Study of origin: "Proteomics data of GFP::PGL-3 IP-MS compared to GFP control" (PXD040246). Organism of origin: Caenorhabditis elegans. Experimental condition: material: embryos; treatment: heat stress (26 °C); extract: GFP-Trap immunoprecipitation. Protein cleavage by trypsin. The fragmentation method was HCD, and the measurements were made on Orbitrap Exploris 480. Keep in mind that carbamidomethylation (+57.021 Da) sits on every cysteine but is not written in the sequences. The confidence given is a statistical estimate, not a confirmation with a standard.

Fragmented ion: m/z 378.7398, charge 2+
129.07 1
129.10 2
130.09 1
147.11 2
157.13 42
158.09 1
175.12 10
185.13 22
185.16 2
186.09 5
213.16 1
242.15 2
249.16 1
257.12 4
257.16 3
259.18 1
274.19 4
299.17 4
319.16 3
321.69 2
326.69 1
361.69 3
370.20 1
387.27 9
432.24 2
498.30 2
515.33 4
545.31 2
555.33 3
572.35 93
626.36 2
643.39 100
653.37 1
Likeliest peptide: IAGQIVR, probability 99%
Mass error: -0.4 ppm
Matched intensity: 94%
Ions assigned: 175.12 -> y1 +R | 274.19 -> y2 +V | 387.27 -> y3 +I | 515.33 -> y4 +Q | 572.35 -> y5 +G | 643.39 -> y6 +A | 185.13 -> b2 +IA | 242.15 -> b3 +G | 158.09 -> y1-NH3 | 257.16 -> y2-NH3 | 498.30 -> y4-NH3 | 555.33 -> y5-NH3 | 626.36 -> y6-NH3 | 157.13 -> a2 | 129.07 -> AG internal | 185.16 -> IV-CO internal | 186.09 -> GQ internal | 213.16 -> IV internal | 257.12 -> AGQ internal | 299.17 -> GQI internal